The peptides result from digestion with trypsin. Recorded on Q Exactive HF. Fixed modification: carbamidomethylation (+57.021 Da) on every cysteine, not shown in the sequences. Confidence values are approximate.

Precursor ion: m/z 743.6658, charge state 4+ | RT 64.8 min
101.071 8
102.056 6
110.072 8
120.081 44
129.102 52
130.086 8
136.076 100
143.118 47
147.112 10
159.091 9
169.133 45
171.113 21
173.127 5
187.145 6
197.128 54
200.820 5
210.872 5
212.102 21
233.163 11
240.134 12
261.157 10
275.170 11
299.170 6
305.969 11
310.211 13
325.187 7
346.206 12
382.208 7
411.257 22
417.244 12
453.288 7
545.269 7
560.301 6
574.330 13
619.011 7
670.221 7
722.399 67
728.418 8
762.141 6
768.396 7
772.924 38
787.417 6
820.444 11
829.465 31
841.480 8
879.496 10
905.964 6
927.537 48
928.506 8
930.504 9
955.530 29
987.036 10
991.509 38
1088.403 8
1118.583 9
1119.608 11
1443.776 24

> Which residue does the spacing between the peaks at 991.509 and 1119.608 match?
Observed difference: 128.099. Matching residue: lysine (K). Residue mass: 128.095.

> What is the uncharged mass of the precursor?
2970.634 Da, calculated as (m/z − 1.00728) × 4.

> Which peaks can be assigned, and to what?
147.112,y_1
275.170,y_3
346.206,y_4
417.244,y_5
787.417,y_9
991.509,y_11
1119.608,y_12
560.301,y_12^2
1443.776,y_15
722.399,y_15^2
772.924,y_16^2
829.465,y_17^2
927.537,y_19^2
171.113,b_2
299.170,b_3
574.330,b_5
728.418,b_7
841.480,b_8
955.530,b_9
1118.583,b_10
129.102,y_1-H2O
130.086,y_1-NH3
820.444,y_17-H2O^2
143.118,a_2
169.133,int(PV-CO)
197.128,int(PV)
212.102,int(PN)
310.211,int(PVL)
325.187,int(PNL)
382.208,int(PGIN)
411.257,int(PVLT)
545.269,int(PGINY)
101.071,imm. Q
102.056,imm. E
120.081,imm. F
136.076,imm. Y

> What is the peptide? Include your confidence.
  GIQKFPGINYPVLTPNLKGFEAAVAAGAK (99%)

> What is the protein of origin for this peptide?
Hydroxymethylglutaryl-CoA lyase, mitochondrial (HMGCL, P35914), residues 94 to 122.

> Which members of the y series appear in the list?
y1, y3, y4, y5, y9, y11, y12, y15, y16, y17 and y19.